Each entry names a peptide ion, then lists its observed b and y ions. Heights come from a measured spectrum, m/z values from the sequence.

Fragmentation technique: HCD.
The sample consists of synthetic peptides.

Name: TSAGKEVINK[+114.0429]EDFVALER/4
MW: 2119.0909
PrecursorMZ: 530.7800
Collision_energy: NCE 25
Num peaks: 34
175.119 4 y1
189.087 14 b2
209.126 2 y3++
244.645 6 y4++
294.179 4 y5++
304.162 11 y2
337.179 1 b7++
393.721 1 b8++
417.246 28 y3
445.241 1 b5
488.283 100 y4
511.923 3 b13+++
544.946 1 b14+++
571.812 1 b10++
574.283 3 b6
587.351 19 y5
610.817 5 y9++
620.999 3 y15+++
636.333 2 b11++
644.678 21 y16+++
667.839 13 y10++
673.352 20 b7
673.688 10 y17+++
693.847 6 b12++
724.381 4 y11++
734.420 6 y6
767.381 16 b13++
786.436 9 b8
816.915 4 b14++
838.436 1 y13++
849.446 6 y7
852.434 2 b15++
900.479 2 b9
978.489 4 y8

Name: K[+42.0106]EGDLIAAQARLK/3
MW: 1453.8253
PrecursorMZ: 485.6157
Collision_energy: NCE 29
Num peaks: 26
147.113 6 y1
260.197 3 y2
300.155 20 b2
308.200 7 y5++
343.719 25 y6++
349.690 6 b6++
357.177 5 b3
379.238 31 y7++
385.208 11 b7++
416.298 7 y3
420.727 2 b8++
435.780 10 y8++
472.204 24 b4
487.335 37 y4
492.322 11 y9++
549.835 5 y10++
578.346 88 y11++
585.288 66 b5
615.394 58 y5
642.867 42 y12++
686.431 74 y6
698.372 26 b6
757.468 100 y7
769.409 11 b7
840.446 1 b8
870.552 9 y8

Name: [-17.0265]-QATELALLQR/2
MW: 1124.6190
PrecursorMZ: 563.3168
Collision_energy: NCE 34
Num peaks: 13
175.119 16 y1
183.076 5 b2
284.124 18 b3
303.178 20 y2
413.167 37 b4
416.262 42 y3
526.251 22 b5
529.346 56 y4
597.288 14 b6
600.383 100 y5
713.467 44 y6
842.509 8 y7
943.557 1 y8

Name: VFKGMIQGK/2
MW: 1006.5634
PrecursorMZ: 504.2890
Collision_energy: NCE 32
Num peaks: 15
147.113 24 y1
204.134 18 y2
247.144 13 b2
332.193 15 y3
381.221 55 y7++
432.261 3 b4
445.277 12 y4
454.755 45 y8++
563.301 5 b5
576.317 8 y5
633.339 100 y6
676.385 3 b6
761.434 78 y7
804.444 4 b7
908.502 15 y8

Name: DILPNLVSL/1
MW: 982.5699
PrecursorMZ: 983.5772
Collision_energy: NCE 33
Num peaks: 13
219.134 25 y2
229.118 90 b2
318.202 5 y3
342.202 50 b3
431.286 7 y4
439.255 7 b4
545.329 3 y5
553.298 66 b5
642.382 100 y6
666.382 66 b6
755.466 11 y7
765.451 10 b7
852.483 2 b8

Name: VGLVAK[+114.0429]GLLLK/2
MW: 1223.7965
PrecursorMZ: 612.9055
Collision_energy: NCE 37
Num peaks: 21
147.113 20 y1
157.097 14 b2
260.197 17 y2
270.181 56 b3
369.250 3 b4
373.281 14 y3
393.266 2 y6++
428.784 7 y7++
440.287 2 b5
478.319 8 y8++
486.365 7 y4
534.861 3 y9++
543.386 43 y5
682.425 5 b6
785.524 35 y6
852.530 3 b8
856.561 100 y7
955.630 48 y8
965.614 3 b9
1068.714 6 y9
1125.735 15 y10

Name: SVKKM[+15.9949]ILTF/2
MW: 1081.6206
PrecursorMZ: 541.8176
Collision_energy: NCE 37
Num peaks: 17
166.086 82 y1
187.108 33 b2
267.134 100 y2
295.670 2 b5++
315.203 2 b3
352.212 7 b6++
380.218 8 y3
408.754 5 b7++
443.298 12 b4
448.767 7 y7++
459.278 3 b8++
590.333 14 b5
703.417 25 b6
768.432 5 y6
816.501 14 b7
896.527 12 y7
917.549 2 b8

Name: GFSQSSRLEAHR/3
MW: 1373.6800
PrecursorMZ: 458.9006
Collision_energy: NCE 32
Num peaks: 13
175.119 15 y1
205.097 9 b2
292.129 2 b3
312.178 2 y2
383.215 5 y3
391.225 2 y6++
434.741 6 y7++
478.257 32 y8++
512.258 2 y4
542.286 19 y9++
585.802 100 y10++
625.342 3 y5
659.337 1 y11++

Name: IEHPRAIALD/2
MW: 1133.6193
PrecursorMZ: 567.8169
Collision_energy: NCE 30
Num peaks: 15
134.045 6 y1
243.134 13 b2
247.129 16 y2
352.696 5 b6++
380.193 40 b3
409.238 12 b7++
444.756 67 b8++
446.754 67 y8++
501.298 24 b9++
511.275 14 y9++
755.441 100 y7
817.468 11 b7
888.505 41 b8
892.500 33 y8
1021.543 5 y9

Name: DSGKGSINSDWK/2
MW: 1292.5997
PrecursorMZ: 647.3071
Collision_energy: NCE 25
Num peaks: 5
333.192 100 y2
546.278 40 y10++
589.794 80 y11++
906.432 60 y8
961.422 60 b10

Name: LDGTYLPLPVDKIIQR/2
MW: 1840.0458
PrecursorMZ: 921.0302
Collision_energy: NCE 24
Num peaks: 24
175.119 4 y1
303.178 2 y2
387.187 3 b4
416.262 2 y3
484.798 4 y8++
529.346 2 y4
550.251 21 b5
589.866 14 y10++
657.441 8 y5
663.335 17 b6
727.940 5 y12++
760.388 2 b7
772.468 2 y6
778.464 2 y13++
806.975 36 y14++
864.488 3 y15++
873.472 5 b8
968.589 26 y8
1178.726 100 y10
1184.620 2 b11
1291.810 11 y11
1425.799 2 b13
1454.873 3 y12
1666.941 1 b15

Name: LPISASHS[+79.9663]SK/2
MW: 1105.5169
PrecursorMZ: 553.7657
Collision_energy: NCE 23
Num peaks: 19
147.113 2 y1
211.144 24 b2
234.145 9 y2
324.228 13 b3
401.143 4 y3
411.260 4 b4
448.697 7 y8++
482.297 3 b5
497.224 100 y9++
538.202 2 y4
569.329 2 b6
625.234 9 y5
696.271 7 y6
706.388 3 b7
783.303 27 y7
873.387 2 b8
896.387 22 y8
960.419 1 b9
993.440 5 y9

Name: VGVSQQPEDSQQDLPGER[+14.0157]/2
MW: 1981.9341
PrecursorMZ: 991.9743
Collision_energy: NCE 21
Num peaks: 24
189.135 7 y1
375.199 2 y3
471.256 11 b5
472.251 91 y4
585.336 23 y5
599.315 61 b6
700.362 9 y6
756.850 7 y13++
820.879 10 y14++
825.410 6 b8
828.421 9 y7
864.395 30 y15++
913.929 9 y16++
940.437 15 b9
942.440 7 y17++
956.480 4 y8
1043.512 23 y9
1155.528 3 b11
1158.539 7 y10
1283.586 3 b12
1384.634 100 y12
1398.613 13 b13
1511.697 39 b14
1512.693 20 y13

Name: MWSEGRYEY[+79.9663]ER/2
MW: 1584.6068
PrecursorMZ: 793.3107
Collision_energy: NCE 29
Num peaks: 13
175.119 81 y1
318.127 34 b2
526.714 100 y7++
547.191 46 y3
591.235 16 y8++
634.751 80 y9++
727.790 37 y10++
747.324 19 b6
839.297 17 y5
1039.430 39 b8
1052.420 12 y7
1268.494 21 y9
1411.502 59 b10